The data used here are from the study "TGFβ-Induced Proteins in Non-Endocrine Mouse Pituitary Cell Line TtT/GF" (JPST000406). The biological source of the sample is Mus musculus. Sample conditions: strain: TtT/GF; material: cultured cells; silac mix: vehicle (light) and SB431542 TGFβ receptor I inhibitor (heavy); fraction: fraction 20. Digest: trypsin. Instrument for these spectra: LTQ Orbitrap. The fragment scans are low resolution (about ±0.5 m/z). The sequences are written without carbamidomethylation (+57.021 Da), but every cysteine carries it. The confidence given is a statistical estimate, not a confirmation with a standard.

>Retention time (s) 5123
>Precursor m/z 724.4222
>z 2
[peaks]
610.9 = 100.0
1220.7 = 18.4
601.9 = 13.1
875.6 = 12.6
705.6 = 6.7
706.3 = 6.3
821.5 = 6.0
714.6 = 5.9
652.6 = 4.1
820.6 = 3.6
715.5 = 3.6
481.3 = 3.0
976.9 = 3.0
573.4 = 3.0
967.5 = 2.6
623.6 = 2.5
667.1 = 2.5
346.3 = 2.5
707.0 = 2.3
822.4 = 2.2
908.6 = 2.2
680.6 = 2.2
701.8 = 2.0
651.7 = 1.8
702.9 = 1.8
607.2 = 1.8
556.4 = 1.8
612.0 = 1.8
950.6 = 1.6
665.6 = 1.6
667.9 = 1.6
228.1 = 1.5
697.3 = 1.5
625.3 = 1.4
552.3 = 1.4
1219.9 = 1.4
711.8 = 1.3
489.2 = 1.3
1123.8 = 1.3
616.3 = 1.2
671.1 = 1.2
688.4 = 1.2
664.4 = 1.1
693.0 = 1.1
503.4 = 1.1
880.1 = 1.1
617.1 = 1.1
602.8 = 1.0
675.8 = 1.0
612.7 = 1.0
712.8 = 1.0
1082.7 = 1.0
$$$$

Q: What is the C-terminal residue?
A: The residue is arginine (R).

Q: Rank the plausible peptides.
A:
* NLPFTPILASVNR(+6)	99%

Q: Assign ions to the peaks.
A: 481.3 y4 | 573.4 b5 | 601.9 y11-H2O²⁺ | 610.9 y11²⁺ | 652.6 b6-H2O | 875.6 y8 | 967.5 b9 | 1220.7 y11